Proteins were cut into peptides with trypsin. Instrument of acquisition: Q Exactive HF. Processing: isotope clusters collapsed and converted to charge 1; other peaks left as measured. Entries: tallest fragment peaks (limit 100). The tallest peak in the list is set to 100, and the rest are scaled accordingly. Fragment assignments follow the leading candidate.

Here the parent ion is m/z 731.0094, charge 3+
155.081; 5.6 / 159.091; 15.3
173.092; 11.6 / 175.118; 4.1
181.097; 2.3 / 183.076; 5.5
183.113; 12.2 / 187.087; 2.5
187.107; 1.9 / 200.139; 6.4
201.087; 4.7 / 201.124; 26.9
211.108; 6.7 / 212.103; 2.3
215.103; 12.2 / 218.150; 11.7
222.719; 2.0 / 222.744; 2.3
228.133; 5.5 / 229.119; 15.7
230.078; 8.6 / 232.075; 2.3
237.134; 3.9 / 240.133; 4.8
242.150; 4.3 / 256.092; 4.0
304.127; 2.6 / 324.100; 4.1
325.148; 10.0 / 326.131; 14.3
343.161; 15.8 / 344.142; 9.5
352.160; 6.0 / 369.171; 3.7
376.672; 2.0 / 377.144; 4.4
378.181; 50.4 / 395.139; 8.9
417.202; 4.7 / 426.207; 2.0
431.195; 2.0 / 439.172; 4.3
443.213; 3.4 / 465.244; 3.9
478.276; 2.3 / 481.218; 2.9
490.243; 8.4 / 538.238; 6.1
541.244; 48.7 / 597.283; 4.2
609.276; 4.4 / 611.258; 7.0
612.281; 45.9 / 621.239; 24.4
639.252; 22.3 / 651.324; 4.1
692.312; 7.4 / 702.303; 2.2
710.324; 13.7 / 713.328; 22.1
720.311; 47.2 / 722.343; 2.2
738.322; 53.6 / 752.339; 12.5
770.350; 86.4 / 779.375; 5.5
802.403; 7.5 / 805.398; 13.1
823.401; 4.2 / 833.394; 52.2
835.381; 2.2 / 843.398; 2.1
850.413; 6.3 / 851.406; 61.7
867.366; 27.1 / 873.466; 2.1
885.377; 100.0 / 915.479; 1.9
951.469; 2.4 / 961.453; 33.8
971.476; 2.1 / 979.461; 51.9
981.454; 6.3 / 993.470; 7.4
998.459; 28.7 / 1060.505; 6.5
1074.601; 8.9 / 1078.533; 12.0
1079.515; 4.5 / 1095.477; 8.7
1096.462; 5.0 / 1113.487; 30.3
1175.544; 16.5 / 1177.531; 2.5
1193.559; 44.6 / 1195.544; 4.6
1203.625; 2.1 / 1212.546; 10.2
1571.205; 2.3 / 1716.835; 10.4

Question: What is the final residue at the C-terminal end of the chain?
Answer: The residue is lysine (K).

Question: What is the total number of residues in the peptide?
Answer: 19 amino acid residues.

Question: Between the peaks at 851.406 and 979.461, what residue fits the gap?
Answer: Observed 128.055, residue mass 128.059, matched to glutamine (Q).

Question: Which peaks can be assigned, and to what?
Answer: {"218.150": "y2 +AK", "378.181": "y3 +C[Carbamidomethyl]", "541.244": "y4 +Y", "612.281": "y5 +A", "713.328": "y6 +T", "770.350": "y7 +G", "885.377": "y8 +N[Deamidated]", "998.459": "y9 +L", "1113.487": "y10 +D", "1212.546": "y11 +V", "201.087": "b2 +EA", "639.252": "b5 +WDH", "738.322": "b6 +V", "851.406": "b7 +I", "426.207": "b7++", "979.461": "b8 +Q", "1078.533": "b9 +V", "1193.559": "b10 +D", "597.283": "b10++", "200.139": "y2-H2O", "201.124": "y2-NH3", "752.339": "y7-H2O", "376.672": "y7-H2O++", "867.366": "y8-H2O", "1095.477": "y10-H2O", "1096.462": "y10-NH3", "183.076": "b2-H2O", "621.239": "b5-H2O", "720.311": "b6-H2O", "833.394": "b7-H2O", "417.202": "b7-H2O++", "961.453": "b8-H2O", "1175.544": "b10-H2O", "173.092": "a2", "611.258": "a5", "710.324": "a6", "951.469": "a8", "187.107": "VD-CO internal", "215.103": "VD internal", "228.133": "QV internal", "229.119": "DL internal", "232.075": "C[Carbamidomethyl]A internal", "237.134": "HV internal", "242.150": "IQ internal", "324.100": "YC[Carbamidomethyl] internal", "343.161": "QVD internal", "352.160": "DHV internal", "395.139": "AYC[Carbamidomethyl] internal", "439.172": "WDH internal", "443.213": "VDLN[Deamidated] internal", "465.244": "DHVI internal", "478.276": "HVIQ internal", "538.238": "WDHV internal", "159.091": "imm(W)"}

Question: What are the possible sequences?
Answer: EAWDHVIQVDLN[Deamidated]GTAYC[Carbamidomethyl]AK
Probability: 99%

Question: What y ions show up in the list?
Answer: y2, y3, y4, y5, y6, y7, y8, y9, y10 and y11.

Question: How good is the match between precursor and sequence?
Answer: Compared with the calculated m/z (731.0090), the error amounts to +0.5 ppm.

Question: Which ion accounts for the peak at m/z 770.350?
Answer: The peak at m/z 770.350 is assigned to y7, which represents the last 7 residues (GTAYCAK), charge 1+.